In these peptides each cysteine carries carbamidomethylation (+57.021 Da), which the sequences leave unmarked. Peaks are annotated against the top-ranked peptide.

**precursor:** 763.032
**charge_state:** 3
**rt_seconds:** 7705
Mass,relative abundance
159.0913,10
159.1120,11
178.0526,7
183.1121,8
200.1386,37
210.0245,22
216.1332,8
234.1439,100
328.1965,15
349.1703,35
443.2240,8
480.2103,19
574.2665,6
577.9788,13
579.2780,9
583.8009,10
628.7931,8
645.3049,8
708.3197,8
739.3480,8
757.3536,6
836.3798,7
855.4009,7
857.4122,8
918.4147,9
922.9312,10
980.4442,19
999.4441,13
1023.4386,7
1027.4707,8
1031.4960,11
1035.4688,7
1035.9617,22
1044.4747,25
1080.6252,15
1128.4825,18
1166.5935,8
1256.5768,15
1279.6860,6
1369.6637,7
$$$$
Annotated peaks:
y2 +SK	234.1439
y3 +N[+0.9840]	349.1703
y4 +M	480.2103
y5 +V	579.2780
y6 +E	708.3197
y7 +Q	836.3798
y8 +Y	999.4441
y9 +E	1128.4825
y10 +K	1256.5768
y10^2	628.7931
y11 +L	1369.6637
y14^2 +ACL	857.4122
y15^2 +M	922.9312
y16^2 +D	980.4442
y17^2 +Q	1044.4747
y18^3 +K	739.3480
b2 +AK	200.1386
b3 +Q	328.1965
b4 +D	443.2240
b5 +M	574.2665
b6 +A	645.3049
b8 +CL	918.4147
b9 +L	1031.4960
b17^2	1027.4707
y2-H2O	216.1332
y17-H2O^2	1035.4688
y17-NH3^2	1035.9617
b2-NH3	183.1121
precursor-NH3^3	757.3536
Suggested sequence: AKQDMACLLKEYQEVMN[+0.9840]SK
Estimated confidence: very high, 99%
Modified residues: deamidation on N17
Monoisotopic mass: 2286.0694 Da
Share of listed intensity explained: 80%
Bonds covered: 16 of 18
Stretches of unproven order: C7-L8, S18-K19

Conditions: Species listed for the study: Homo sapiens and Mus musculus. The proteins had been digested by trypsin. Instrument for these spectra: Q Exactive.